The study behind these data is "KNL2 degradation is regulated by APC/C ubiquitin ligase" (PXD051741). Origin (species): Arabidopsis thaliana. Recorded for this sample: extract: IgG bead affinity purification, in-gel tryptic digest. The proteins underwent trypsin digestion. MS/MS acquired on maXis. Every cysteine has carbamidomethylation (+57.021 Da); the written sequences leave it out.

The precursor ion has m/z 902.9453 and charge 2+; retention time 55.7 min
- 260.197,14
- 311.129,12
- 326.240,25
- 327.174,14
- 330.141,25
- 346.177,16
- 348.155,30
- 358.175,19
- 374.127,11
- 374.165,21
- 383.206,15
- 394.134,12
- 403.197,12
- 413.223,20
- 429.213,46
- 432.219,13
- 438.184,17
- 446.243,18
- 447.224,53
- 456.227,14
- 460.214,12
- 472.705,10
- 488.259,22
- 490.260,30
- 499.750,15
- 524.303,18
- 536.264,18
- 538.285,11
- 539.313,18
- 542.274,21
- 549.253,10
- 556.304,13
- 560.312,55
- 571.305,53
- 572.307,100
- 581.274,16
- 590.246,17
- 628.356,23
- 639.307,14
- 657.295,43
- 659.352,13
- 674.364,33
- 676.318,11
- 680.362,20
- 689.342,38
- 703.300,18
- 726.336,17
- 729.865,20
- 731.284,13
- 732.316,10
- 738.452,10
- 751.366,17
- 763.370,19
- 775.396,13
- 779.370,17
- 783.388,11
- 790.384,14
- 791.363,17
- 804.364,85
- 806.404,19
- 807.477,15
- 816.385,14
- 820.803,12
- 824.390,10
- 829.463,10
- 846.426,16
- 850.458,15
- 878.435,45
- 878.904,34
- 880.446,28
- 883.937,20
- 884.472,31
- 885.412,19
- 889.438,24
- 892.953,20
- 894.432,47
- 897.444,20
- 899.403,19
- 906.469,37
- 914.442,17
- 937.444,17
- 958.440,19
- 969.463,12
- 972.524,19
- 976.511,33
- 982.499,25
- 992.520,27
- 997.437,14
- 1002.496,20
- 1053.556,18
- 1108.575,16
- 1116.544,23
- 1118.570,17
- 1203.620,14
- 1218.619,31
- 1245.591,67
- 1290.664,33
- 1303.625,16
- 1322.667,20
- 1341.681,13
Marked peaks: y3 413.223 | y4 542.274 | y5 657.295 | y6 804.364 | y8 1002.496 | y9 1116.544 | y10 1245.591 | b3 348.155 | b4 447.224 | b5 560.312 | b6 689.342 | y7-H2O 885.412 | b3-H2O 330.141 | b4-H2O 429.213 | parent-NH3 2+ 894.432
Possible identities:
1. (ac)-FGTVLENVVFDEHTR, 0.90
Elemental formula: C81H121N21O26
Calculated mass: 1803.8792 Da
Precursor error: -1.7 ppm
Explained intensity: 26%
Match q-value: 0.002
Observed mass: 1803.876 Da